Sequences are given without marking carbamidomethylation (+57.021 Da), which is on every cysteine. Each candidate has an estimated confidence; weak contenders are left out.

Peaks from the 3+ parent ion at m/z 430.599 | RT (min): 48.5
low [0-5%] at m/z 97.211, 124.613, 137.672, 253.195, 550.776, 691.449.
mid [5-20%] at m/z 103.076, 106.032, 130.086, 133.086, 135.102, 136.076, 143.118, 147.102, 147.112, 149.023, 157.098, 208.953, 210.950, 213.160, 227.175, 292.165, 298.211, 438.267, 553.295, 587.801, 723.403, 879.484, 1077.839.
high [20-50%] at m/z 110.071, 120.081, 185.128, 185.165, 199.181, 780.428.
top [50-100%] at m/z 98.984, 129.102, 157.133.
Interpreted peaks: 147.112 = y1 | 438.267 = y3 | 553.295 = y4 | 723.403 = y6 | 780.428 = y7 | 879.484 = y8 | 227.175 = b2 | 298.211 = b3 | 129.102 = y1-H2O | 130.086 = y1-NH3 | 199.181 = a2 | 136.076 = Imm-Y
Leading candidate: ILALVGGIDYKK [99%]
Calculated monoisotopic mass: 1288.7755 Da; Intensity explained: 36%; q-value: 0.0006; Precursor neutral mass: 1288.775 Da

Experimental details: Experimental condition: organism: Helicobacter pylori. Proteins were cut into peptides with trypsin.